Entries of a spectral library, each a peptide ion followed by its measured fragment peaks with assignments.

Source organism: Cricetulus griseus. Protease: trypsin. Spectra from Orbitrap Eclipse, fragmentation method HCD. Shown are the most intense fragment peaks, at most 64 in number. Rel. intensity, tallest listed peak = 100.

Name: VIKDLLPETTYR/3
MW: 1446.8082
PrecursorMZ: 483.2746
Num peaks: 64
155.081 24
169.133 20
173.129 58
175.119 50 y1
183.149 20
185.165 39 a2
197.127 27
199.107 28
201.123 39
215.139 49
217.135 18
221.127 13
243.135 16
244.165 40
249.090 19
288.202 12
301.186 32
305.220 24
327.731 17
357.214 17 IKD internal
374.685 30 y6-18^2
383.690 54 y6^2
414.268 38
417.241 23
426.204 14
434.717 47
444.293 17
456.284 13 b4
464.272 16
470.297 17 IKDL internal
473.737 25
492.784 17
496.257 16
501.794 15
506.782 20
510.254 19
519.258 19
520.252 14
532.275 23
540.279 76 y4
549.324 21
563.314 16
569.362 25 b5
586.320 97
603.311 65
604.846 15
626.816 16
643.311 21
648.377 12
651.301 17 y5-18
669.318 63 y5
671.420 15
682.443 17 b6
685.386 49
716.392 46
742.381 14
764.351 20
766.372 100 y6
771.384 25
781.415 20
786.435 26
817.435 20
818.451 15
827.465 13
Confidence: 99%

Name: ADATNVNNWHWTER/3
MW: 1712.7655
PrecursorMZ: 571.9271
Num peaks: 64
159.076 27 a2
159.091 100 imm W
175.119 19 y1
186.124 12
187.070 47 b2
187.085 9
200.139 11
216.097 13 TN internal
217.081 7
219.079 6
229.093 6 NN internal
247.107 18
258.106 13 b3
265.117 44
287.132 11 y2-17
290.131 11
293.113 7
313.151 8
329.194 50
359.159 7 b4
387.699 16
405.209 17 y3
415.174 6 NNW internal
416.127 6
453.210 7
457.286 11
458.752 13
461.183 14
469.198 32
469.540 9
495.738 43
544.250 7
553.250 72 b10-18^2
554.238 9 HWTE internal
563.239 10 y8-17^2
563.751 7
588.324 17
591.287 44 y4
604.269 14
618.769 88
621.291 30 y9^2
626.290 8
627.280 9
661.290 10
661.784 9
669.807 15 y10-17^2
678.316 29 y10^2
683.802 8
703.298 13
711.810 32
717.355 15
720.330 16 y11-17^2
728.345 56 y5
728.837 20 y11^2
734.327 11
755.850 12 y12-17^2
764.356 24 y12^2
774.385 30
903.434 7
914.423 26 y6
916.492 10
1028.476 16 y7
1105.485 30 b10-18
1142.503 30 y8
Confidence: 99%